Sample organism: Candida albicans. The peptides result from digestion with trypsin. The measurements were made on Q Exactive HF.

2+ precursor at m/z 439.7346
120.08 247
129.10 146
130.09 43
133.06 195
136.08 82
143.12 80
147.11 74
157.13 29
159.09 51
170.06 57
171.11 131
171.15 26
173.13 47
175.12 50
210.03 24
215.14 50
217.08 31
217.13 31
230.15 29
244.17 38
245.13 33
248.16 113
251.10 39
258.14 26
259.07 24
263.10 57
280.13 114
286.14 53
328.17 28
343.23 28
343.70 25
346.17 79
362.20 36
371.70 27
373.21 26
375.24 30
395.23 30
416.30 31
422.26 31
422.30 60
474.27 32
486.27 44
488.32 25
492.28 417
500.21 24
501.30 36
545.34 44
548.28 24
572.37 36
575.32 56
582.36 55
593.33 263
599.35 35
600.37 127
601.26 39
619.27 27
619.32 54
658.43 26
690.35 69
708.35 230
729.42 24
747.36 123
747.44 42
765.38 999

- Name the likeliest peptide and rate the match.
  LGDTPFTK
Confidence: 99%
Alternatives: -

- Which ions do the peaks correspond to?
  765.38 = y7, 492.28 = y4, 593.33 = y5, 120.08 = immonium F, 708.35 = y6, 129.10 = y1-H2O, 171.11 = b2, 747.36 = y7-H2O, 248.16 = y2, 143.12 = a2, 346.17 = internal TPF, 147.11 = y1, 690.35 = y6-H2O, 575.32 = y5-H2O, 286.14 = b3, 130.09 = y1-NH3, 245.13 = internal PF, 474.27 = y4-H2O, 217.13 = internal PF-CO, 217.08 = internal DT, 395.23 = y3, 230.15 = y2-H2O, 328.17 = internal TPF-H2O, 258.14 = a3

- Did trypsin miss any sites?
  Missed sites: 0.

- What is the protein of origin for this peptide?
  Exportin (CRM1, A0A1D8PRR9), residues 912 to 919.